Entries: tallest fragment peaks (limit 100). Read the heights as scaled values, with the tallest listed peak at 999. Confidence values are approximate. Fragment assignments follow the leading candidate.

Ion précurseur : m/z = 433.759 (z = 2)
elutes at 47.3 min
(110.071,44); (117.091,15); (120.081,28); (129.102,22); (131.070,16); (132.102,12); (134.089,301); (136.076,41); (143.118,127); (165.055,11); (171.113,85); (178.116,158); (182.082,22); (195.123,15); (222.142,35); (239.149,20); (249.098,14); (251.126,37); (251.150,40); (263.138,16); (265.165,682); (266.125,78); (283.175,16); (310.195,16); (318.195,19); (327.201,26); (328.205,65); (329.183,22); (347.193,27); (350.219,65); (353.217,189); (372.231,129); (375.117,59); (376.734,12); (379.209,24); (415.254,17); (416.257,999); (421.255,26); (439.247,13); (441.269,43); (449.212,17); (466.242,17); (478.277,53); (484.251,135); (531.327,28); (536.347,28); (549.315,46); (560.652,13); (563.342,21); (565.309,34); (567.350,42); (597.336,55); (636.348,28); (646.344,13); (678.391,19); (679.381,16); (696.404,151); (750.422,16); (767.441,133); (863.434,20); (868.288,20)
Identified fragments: 132.10 (y1 +L) | 347.19 (y3 +QS) | 484.25 (y4 +H) | 597.34 (y5 +I) | 696.40 (y6 +V) | 767.44 (y7 +A) | 171.11 (b2 +VA) | 329.18 (y3-H2O) | 466.24 (y4-H2O) | 678.39 (y6-H2O) | 679.38 (y6-NH3) | 750.42 (y7-NH3) | 143.12 (a2) | 110.07 (imm(H))
Hits:
1. VAVIHQSL, 99%
Mods: none | Formula: C39H67N11O11 | Cleavages seen: 6 of 7 | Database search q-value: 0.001 | From protein: Protein CNPPD1 (CNPPD1, Q9BV87) | Protein positions: 250-257 | Residues whose order the peaks leave open: Q6-S7

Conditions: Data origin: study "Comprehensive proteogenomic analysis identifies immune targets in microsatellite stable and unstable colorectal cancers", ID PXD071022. The analysed material came from Homo sapiens. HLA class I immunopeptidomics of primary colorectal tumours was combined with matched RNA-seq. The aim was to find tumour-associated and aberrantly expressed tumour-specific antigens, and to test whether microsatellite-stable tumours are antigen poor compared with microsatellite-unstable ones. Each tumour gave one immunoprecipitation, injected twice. The sample: material: primary tumor tissue (colon); clinical group: colorectal adenocarcinoma; extract: HLA class I peptides (W6/32 immunoprecipitation). The peptides were not produced by a protease digestion step. These spectra were measured on Orbitrap Ascend.